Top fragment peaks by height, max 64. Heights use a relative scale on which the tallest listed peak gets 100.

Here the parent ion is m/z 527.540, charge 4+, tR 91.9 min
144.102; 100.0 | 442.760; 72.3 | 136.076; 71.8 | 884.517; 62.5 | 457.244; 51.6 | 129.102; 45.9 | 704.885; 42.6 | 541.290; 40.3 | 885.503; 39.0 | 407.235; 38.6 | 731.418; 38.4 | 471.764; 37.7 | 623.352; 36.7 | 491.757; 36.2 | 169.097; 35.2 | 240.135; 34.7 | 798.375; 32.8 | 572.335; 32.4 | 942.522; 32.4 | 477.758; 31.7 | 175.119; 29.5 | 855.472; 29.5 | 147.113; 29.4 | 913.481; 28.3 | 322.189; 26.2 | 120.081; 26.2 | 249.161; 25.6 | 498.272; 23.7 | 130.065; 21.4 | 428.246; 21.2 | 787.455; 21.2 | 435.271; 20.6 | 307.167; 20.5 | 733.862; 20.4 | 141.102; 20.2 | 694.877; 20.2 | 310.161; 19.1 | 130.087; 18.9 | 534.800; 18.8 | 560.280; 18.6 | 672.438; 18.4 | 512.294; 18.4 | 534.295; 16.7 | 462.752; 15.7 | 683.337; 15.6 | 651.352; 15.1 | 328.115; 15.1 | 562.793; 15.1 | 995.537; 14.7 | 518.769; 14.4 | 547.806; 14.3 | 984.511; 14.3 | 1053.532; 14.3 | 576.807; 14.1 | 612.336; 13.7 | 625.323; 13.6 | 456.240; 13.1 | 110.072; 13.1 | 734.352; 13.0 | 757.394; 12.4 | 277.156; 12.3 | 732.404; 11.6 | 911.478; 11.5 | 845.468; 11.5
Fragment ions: 147.113 [y1 +K] | 672.438 [y6] | 787.455 [y7 +D] | 884.517 [y8 +P] | 442.760 [y8^2+] | 913.481 [b8] | 457.244 [b8^2+] | 541.290 [b10^2+ +PA] | 576.807 [b11^2+ +A] | 129.102 [y1-H2O] | 130.087 [y1-NH3] | 240.135 [internal-PAA] | 328.115 [internal-PDD] | 625.323 [internal-PDDLAL]
Plausible peptides:
  K[Carboxymethyl]REEAAAVPAAAPDDLALLK - 30%

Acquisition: Sample species: Homo sapiens. Recorded for this sample: material: immortalized podocytes, streptavidin pulldown; treatment: BioID bait Cdc42; genotype: wild type. Enzyme: trypsin. Spectrometer: Orbitrap Fusion.